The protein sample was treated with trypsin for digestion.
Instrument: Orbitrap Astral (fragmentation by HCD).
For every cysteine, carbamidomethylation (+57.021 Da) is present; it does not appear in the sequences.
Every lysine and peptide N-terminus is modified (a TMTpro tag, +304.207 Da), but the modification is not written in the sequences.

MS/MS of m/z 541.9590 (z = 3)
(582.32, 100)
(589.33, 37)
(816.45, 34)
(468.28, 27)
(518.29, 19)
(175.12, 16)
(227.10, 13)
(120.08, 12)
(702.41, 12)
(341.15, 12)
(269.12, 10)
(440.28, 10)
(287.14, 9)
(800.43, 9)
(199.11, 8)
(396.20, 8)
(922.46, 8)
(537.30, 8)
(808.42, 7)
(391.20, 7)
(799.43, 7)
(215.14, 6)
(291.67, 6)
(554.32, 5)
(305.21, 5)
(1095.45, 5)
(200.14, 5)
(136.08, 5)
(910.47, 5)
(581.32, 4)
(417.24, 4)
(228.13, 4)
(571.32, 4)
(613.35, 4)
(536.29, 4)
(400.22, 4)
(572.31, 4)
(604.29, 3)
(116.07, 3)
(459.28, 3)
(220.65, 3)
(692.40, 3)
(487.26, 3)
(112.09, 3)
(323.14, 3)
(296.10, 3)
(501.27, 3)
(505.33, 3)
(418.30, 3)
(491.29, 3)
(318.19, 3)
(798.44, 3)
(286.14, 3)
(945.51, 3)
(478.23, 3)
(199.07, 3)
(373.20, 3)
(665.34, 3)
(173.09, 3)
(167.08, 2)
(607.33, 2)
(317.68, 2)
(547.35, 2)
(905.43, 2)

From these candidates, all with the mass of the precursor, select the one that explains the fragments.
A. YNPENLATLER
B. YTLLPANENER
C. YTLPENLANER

The answer is A. Compare the matched b and y ions: 10 for A, 2 for B and 2 for C.

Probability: 0.99
Ion assignments:
582.32  b2
589.33  y5
816.45  y7
468.28  b1
518.29  y4
175.12  y1
227.10  int PE
702.41  y6
341.15  int NPE
440.28  a1
287.14  y2-NH3
199.11  int PE-CO
922.46  b5
808.42  b4
799.43  y7-NH3
215.14  int TL
554.32  a2
305.21  whole tag
200.14  int NL-CO
136.08  immonium Y
417.24  y3
228.13  int NL
571.32  y5-H2O
536.29  prec-NH3^3+
400.22  y3-NH3
572.31  y5-NH3
112.09  immonium R-NH3
323.14  int NPE-H2O
501.27  y4-NH3
798.44  y7-H2O
173.09  int AT
905.43  b5-NH3